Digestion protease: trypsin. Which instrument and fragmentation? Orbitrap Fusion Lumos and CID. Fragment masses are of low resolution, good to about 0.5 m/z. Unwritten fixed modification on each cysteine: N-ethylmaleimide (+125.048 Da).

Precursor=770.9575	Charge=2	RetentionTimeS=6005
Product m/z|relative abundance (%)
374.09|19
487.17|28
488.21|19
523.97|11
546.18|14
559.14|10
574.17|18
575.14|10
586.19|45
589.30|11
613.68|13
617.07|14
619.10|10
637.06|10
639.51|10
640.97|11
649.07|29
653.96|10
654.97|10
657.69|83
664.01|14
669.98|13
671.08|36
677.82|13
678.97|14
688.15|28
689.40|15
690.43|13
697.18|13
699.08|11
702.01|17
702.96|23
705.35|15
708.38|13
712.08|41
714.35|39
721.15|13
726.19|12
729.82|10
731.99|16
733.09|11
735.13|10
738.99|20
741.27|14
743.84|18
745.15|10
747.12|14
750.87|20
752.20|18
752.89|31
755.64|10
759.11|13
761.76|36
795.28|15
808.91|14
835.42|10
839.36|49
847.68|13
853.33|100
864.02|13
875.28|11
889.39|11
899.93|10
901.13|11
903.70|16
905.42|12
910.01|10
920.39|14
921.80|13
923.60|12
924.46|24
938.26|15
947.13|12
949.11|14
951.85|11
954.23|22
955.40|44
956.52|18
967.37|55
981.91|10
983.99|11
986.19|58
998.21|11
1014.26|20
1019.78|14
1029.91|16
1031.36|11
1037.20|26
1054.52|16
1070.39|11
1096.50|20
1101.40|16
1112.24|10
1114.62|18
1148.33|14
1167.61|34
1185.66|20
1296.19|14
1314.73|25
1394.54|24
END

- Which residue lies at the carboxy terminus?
  The residue is lysine (K).

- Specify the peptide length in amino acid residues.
  Length: 14 residues.

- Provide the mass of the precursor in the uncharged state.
  Neutral mass: 1539.900 Da; formula: (m/z − 1.00728) × 2.

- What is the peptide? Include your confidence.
  ILFAENPGIVIQVK
Assignment confidence: confident

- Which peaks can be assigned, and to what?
  487.17: y4
586.19: y5
853.33: y8
967.37: y9
1096.50: y10
1167.61: y11
1314.73: y12
657.69: y12(2+)
714.35: y13(2+)
574.17: b5
688.15: b6
955.40: b9
1054.52: b10
1394.54: b13
671.08: b6-NH3
546.18: a5
374.09: y3 or b3
761.76: parent-H2O(2+)
956.52: b9 M+1

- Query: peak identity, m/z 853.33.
  m/z 853.33 is due to y8, that is, the last 8 residues (PGIVIQVK), charge 1+.

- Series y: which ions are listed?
  y4, y5, y8, y9, y10, y11, y12 and y13.